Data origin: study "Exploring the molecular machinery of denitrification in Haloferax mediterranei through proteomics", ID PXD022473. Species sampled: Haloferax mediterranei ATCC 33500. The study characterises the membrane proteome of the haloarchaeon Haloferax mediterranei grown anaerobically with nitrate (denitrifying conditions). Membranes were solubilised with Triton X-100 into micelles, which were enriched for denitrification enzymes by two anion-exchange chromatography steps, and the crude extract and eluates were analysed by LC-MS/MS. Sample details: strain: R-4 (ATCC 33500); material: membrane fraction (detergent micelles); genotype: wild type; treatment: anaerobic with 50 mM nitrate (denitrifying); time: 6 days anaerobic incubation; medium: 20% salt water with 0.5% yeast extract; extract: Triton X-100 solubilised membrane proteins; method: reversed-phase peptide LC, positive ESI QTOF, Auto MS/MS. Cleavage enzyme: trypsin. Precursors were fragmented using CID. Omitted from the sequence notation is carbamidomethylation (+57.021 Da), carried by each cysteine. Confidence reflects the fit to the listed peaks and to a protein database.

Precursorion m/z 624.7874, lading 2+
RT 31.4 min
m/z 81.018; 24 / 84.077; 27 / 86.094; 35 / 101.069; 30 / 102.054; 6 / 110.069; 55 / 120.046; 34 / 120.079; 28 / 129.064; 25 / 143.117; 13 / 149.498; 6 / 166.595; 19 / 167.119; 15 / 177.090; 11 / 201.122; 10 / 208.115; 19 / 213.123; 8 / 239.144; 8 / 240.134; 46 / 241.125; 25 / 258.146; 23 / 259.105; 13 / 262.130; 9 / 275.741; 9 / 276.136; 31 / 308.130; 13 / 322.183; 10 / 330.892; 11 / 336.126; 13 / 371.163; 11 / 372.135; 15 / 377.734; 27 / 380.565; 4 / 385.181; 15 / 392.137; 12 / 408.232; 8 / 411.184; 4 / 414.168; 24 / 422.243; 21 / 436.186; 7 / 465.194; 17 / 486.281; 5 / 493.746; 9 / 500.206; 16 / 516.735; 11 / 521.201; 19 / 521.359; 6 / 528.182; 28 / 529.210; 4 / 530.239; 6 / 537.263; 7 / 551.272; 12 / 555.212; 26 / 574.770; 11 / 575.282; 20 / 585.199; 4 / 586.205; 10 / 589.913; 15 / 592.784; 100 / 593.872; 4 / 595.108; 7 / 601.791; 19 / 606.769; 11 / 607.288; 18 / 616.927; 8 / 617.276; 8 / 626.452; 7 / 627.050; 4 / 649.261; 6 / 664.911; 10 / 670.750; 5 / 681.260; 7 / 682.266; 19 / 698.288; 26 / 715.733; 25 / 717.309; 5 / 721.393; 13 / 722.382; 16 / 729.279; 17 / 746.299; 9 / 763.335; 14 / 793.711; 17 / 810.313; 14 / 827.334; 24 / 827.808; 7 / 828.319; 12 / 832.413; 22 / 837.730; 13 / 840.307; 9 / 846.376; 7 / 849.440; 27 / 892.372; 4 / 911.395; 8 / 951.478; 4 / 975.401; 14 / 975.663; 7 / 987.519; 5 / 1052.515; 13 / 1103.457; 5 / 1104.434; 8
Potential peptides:
1. S(fo)M(ox)HQGIEFQK	low
2. (fo)-SM(ox)HQGIEFQK	low
Source protein: PHA granule-associated protein PhaP (phaP, I3R9Z2)
Residues: 25-34
Protein's organism: Haloferax mediterranei
Peak annotations for the leading candidate: 422.243 [y3]; 551.272 [y4]; 721.393 [y6]; 849.440 [y7]; 493.746 [y8^2+]; 528.182 [b4]; 585.199 [b5]; 698.288 [b6]; 827.334 [b7]; 414.168 [b7^2+]; 258.146 [y2-17]; 832.413 [y7-17]; 336.126 [b3-64]; 681.260 [b6-17]; 763.335 [b7-64]; 810.313 [b7-17]; 372.135 [a3]; 592.784 [parent-64^2+]; 86.094 [immonium L/I]; 101.069 [immonium Q]; 102.054 [immonium E]; 110.069 [immonium H]; 120.079 [immonium F]